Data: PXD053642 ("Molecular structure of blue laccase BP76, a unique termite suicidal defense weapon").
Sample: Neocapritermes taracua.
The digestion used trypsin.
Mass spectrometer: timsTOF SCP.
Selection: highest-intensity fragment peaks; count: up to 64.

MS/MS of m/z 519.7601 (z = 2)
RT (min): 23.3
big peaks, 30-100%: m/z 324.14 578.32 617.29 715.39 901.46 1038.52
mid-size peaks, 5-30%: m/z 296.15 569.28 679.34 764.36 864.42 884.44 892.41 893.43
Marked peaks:
578.32  y5
715.39  y6
901.46  y7
324.14  b2
617.29  b5
764.36  b6
892.41  b7
884.44  y7-NH3
296.15  a2
864.42  a7
1038.52  parent
Best hit: HWHGVFQK - 99%
Modified residues: none
Elemental formula: C50H67N15O10
Monoisotopic mass: 1037.5195 Da
Share of listed intensity explained: 95%
Neutral mass: 1037.506 Da
Peptide ends: one end was not made by the enzyme